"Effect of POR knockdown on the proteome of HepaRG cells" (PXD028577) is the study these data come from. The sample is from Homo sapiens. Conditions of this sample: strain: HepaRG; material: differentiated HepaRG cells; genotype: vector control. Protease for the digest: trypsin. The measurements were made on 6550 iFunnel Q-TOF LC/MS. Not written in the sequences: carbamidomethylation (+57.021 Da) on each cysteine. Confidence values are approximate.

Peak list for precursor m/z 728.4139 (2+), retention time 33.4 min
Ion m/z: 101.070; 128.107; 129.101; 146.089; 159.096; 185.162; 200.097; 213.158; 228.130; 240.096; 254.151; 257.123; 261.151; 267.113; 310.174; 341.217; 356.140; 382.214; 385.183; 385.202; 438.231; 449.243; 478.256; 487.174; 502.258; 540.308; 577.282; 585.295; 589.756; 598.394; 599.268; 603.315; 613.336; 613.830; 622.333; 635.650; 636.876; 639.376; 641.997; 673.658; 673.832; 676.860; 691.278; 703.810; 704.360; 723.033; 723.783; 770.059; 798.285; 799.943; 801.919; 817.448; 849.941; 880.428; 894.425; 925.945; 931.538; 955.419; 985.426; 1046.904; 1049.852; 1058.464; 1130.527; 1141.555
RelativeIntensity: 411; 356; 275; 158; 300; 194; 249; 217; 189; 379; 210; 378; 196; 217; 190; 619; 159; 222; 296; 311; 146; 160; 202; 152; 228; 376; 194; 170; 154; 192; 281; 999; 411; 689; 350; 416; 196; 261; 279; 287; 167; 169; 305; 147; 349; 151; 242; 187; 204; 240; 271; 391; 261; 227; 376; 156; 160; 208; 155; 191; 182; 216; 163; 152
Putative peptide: LVQQGLLTPDMLK [strong, 90%]
Modifications: none
Precursor mass error: -2.4 ppm
Explained intensity: 32%
Protein: ATP-dependent RNA helicase SUPV3L1, mitochondrial (SUPV3L1, Q8IYB8)
Location: 737-749
Organism: Homo sapiens
Neutral mass: 1454.813 Da
Interpreted peaks:
| m/z | ion |
|---|---|
| 603.315 | y5 |
| 613.830 | y11-NH3^2 |
| 341.217 | b3 |
| 101.070 | immonium Q |
| 613.336 | y11-H2O^2 |
| 817.448 | y7 |
| 622.333 | y11^2 |
| 704.360 | y6 |
| 129.101 | y1-H2O |
| 639.376 | b6 |
| 213.158 | b2 |
| 185.162 | a2 |
| 585.295 | y5-H2O |